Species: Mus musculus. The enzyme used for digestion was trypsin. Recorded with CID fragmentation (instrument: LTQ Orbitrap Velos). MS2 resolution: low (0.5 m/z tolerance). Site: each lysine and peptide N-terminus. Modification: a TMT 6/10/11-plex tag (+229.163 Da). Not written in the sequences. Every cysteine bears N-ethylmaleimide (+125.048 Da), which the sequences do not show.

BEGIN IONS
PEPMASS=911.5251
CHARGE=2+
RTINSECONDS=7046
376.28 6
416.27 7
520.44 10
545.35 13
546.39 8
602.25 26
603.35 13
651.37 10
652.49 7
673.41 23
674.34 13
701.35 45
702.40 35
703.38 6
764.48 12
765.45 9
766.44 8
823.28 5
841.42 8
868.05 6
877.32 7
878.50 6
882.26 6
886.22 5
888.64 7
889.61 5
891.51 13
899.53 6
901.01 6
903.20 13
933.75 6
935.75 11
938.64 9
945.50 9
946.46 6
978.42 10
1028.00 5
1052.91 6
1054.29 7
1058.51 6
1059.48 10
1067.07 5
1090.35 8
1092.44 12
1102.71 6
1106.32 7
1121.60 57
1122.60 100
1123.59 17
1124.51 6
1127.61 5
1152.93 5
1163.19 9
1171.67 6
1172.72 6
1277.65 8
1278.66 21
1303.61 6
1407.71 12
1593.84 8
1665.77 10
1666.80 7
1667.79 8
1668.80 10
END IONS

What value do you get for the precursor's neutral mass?
1821.036 Da = 2 × (m/z − 1.00728).

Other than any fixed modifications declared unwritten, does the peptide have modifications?
No modifications to list.

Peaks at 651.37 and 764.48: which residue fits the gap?
The match is leucine or isoleucine (L/I): gap 113.11, residue mass 113.08.

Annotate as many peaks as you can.
376.28	y1
520.44	y3
651.37	y4
764.48	y5
1121.60	y8
1277.65	y10
545.35	b2
602.25	b3
701.35	b4
945.50	b6
1058.51	b7
1171.67	b8
673.41	a4
603.35	b3 isotope
946.46	b6 isotope

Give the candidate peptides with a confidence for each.
WEGVPFILMSGK (confidence 99%)

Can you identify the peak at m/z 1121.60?
Ion y8 is the peak at m/z 1121.60: the last 8 residues (PFILMSGK), charge 1+.

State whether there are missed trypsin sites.
It has none.